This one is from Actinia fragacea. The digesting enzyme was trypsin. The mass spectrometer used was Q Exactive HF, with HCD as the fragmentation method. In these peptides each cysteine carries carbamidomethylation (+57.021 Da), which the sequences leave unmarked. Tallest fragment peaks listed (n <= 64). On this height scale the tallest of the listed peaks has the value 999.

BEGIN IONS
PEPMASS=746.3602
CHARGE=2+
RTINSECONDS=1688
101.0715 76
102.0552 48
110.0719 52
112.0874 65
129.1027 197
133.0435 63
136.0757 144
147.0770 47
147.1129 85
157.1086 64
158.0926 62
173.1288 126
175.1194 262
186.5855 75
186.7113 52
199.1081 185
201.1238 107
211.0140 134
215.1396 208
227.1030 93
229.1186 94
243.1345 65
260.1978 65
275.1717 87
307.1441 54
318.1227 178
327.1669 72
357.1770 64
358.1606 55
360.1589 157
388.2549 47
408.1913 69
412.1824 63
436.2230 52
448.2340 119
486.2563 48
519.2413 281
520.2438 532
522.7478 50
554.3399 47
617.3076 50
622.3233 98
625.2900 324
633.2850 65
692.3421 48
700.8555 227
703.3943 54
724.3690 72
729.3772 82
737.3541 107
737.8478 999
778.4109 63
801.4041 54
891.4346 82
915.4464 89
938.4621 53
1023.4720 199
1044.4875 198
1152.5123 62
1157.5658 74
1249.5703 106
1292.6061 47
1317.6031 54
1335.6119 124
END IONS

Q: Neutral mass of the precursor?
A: (m/z − 1.00728) × 2 = 1490.706 Da.

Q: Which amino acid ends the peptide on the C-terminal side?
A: It is arginine (R).

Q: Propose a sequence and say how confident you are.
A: {"RGCNISINEICR": "almost certain"}

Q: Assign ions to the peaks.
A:
imm E: 102.0552
imm R-NH3: 112.0874
imm C(cam): 133.0435
y1-H2O: 157.1086
y1-NH3: 158.0926
y1: 175.1194
y2-NH3: 318.1227
int INE: 357.1770
y3: 448.2340
b9 2+: 522.7478
precursor-H2O 2+: 737.3541
precursor-NH3 2+: 737.8478
b7: 801.4041
y7: 891.4346
b8: 915.4464
b9: 1044.4875
b10: 1157.5658
b11: 1317.6031
y11: 1335.6119

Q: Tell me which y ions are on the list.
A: y1, y3, y7 and y11.